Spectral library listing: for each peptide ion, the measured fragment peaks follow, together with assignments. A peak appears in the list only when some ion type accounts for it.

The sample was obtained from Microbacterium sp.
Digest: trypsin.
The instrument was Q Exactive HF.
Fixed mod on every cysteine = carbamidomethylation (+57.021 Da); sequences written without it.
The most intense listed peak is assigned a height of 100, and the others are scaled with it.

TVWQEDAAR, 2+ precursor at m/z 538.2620
[159.09, 64] "imm W"
[173.13, 100] "a2"
[201.12, 17] "b2"
[317.19, 11] "y3"
[561.27, 38] "y5"
[672.29, 17] "y6-NH3"
[689.32, 33] "y6"
[875.40, 83] "y7"
Probability: 99%

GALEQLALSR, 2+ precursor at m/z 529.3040
[86.10, 100] "imm L/I"
[175.12, 42] "y1"
[242.15, 56] "b3"
[271.18, 24] "y5-H2O++"
[446.27, 14] "y4"
[559.36, 18] "y5"
[687.41, 19] "y6"
Probability: 99%